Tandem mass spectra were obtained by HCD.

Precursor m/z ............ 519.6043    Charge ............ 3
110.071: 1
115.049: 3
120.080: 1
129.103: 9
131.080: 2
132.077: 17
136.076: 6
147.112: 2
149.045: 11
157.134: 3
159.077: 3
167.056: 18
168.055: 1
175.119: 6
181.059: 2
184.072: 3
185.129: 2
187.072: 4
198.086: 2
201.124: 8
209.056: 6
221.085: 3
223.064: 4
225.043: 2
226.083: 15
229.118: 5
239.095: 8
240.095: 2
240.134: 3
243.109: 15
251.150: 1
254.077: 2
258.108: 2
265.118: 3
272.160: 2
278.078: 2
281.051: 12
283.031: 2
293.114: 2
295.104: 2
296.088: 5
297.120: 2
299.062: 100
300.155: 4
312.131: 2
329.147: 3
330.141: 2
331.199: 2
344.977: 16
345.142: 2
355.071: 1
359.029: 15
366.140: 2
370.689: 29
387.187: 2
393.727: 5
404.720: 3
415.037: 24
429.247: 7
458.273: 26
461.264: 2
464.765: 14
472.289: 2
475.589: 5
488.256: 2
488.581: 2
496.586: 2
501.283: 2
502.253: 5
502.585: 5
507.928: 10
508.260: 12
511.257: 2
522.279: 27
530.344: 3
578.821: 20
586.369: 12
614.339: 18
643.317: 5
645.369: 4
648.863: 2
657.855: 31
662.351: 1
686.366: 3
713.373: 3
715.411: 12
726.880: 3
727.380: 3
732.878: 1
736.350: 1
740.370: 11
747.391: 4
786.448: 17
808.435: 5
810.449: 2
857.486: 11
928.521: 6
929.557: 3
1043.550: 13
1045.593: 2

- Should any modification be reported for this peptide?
  The answer is no.

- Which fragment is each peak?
  657.855 is y13++; 522.279 is y10++; 458.273 is y4+; 578.821 is y11++; 614.339 is y12++; 786.448 is y7+; 226.083 is b2-NH3+; 243.109 is b2+; 464.765 is y9++; 1043.550 is y10+; 586.369 is y5+; 715.411 is y6+; 857.486 is y8+; 429.247 is y8++; 175.119 is y1+; 928.521 is y9+; 393.727 is y7++; 300.155 is int(AID); 329.147 is int(DAAA); 713.373 is y14-NH3++; 258.108 is int(DAA); 387.187 is int(SAID); 330.141 is b3+; 272.160 is int(SAI); 312.131 is b3-H2O+

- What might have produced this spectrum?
  NQSAIDAAAEKPSVR 99%

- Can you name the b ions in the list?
  b2 and b3.

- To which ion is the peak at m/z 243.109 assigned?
  That peak, m/z 243.109, is b2+: the first 2 residues (NQ), charge 1+.

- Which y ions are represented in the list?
  y1, y4, y5, y6, y7, y8, y9, y10, y11, y12 and y13.